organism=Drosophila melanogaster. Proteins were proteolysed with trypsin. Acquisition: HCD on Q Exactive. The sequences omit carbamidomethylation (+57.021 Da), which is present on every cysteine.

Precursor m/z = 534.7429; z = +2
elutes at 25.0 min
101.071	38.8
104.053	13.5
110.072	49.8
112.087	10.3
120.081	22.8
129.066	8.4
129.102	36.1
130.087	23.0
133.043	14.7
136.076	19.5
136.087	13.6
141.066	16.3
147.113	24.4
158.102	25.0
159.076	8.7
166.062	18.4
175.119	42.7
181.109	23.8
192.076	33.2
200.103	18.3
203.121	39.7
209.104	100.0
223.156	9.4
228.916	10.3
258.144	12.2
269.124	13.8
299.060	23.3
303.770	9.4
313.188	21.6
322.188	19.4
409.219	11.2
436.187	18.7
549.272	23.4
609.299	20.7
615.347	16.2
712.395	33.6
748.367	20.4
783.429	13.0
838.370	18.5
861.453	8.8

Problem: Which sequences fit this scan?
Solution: MVNDAEAYR (0.95)

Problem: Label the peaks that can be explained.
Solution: 175.119 (y1), 409.219 (y3), 609.299 (y5), 838.370 (y7), 203.121 (a2), 104.053 (immonium M), 112.087 (immonium R-17), 136.076 (immonium Y)

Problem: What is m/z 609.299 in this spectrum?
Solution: The m/z 609.299 peak is y5, meaning the last 5 residues (AEAYR), charge 1+.

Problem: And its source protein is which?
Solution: Heat shock 70 kDa protein cognate 1 (Hsc70-1, P29843), residues 518 to 526; the same sequence is also encoded elsewhere (other genes: 1).